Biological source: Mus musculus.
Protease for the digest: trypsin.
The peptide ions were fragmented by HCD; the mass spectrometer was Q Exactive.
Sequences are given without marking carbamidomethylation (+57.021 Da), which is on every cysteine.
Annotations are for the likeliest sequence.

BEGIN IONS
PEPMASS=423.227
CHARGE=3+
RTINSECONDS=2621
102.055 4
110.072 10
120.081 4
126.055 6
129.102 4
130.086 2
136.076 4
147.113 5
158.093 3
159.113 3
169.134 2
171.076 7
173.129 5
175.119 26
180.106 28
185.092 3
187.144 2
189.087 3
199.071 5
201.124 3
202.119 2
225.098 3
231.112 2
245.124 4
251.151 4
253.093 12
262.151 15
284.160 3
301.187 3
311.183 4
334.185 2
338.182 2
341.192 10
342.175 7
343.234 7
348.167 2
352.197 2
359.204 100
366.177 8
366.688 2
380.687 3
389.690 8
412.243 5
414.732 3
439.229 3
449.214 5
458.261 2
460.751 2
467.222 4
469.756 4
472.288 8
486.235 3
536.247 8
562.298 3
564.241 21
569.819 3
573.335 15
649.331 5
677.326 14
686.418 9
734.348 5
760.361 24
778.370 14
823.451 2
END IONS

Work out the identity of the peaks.
102.055,a1
110.072,immonium H
158.093,y1-NH3
173.129,internal SI-CO
175.119,y1
180.106,y3++
185.092,internal PS
189.087,a2
199.071,b2-H2O
201.124,internal SI
225.098,internal DH-CO
245.124,y2-NH3
251.151,internal HL
253.093,internal DH
262.151,y2
334.185,internal HLT-H2O
341.192,y3-H2O
342.175,y3-NH3
352.197,internal HLT
359.204,y3
366.177,internal IDH
389.690,b7-H2O++
412.243,y7++
460.751,y8-H2O++
467.222,internal DHLT
469.756,y8++
472.288,y4
564.241,b5-H2O
569.819,y10++
573.335,y5
677.326,b6-H2O
686.418,y6
778.370,b7-H2O

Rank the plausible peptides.
#1 ESIDHLTIPSR: almost certain, 99%

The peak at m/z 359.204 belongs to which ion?
The ion y3 accounts for m/z 359.204: the last 3 residues (PSR), charge 1+.

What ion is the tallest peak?
It is y3 at m/z 359.204: the last 3 residues (PSR), charge 1+.